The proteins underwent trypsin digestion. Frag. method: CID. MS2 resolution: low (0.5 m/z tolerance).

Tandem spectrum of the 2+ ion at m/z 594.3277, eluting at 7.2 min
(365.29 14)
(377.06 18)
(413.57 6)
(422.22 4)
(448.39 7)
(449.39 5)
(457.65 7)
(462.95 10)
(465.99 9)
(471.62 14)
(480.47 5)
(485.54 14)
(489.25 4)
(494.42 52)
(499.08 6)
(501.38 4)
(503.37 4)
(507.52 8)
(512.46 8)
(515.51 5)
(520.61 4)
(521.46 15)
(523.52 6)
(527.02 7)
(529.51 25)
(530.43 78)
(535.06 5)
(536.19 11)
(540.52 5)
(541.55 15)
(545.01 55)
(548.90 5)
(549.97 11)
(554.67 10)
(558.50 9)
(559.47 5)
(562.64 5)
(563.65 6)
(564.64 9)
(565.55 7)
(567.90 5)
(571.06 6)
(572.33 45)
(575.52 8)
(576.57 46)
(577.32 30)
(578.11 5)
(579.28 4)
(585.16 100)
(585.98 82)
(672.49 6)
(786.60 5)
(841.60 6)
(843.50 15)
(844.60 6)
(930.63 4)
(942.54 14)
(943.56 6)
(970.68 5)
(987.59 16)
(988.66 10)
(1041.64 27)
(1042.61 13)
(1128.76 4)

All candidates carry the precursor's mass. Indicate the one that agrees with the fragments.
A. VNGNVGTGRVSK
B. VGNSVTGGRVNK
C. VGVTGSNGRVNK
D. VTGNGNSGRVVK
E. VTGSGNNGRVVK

Answer: E, VTGSGNNGRVVK. Matched b and y ions by option: 5 for A, 6 for B, 5 for C, 13 for D and 15 for E.

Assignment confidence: very strong, 99%
Fragment assignments: 585.16: prec-H2O++ | 545.01: y11++ | 494.42: y10++ | 1041.64: b11 | 987.59: y10 | 521.46: b11++ | 843.50: y8 or b9 | 942.54: b10 | 1042.61: b11 iso1 | 988.66: y10 iso1 | 558.50: y5 | 465.99: y9++ | 672.49: y6 | 943.56: b10 iso1 | 786.60: y7 | 930.63: y9 | 501.38: y4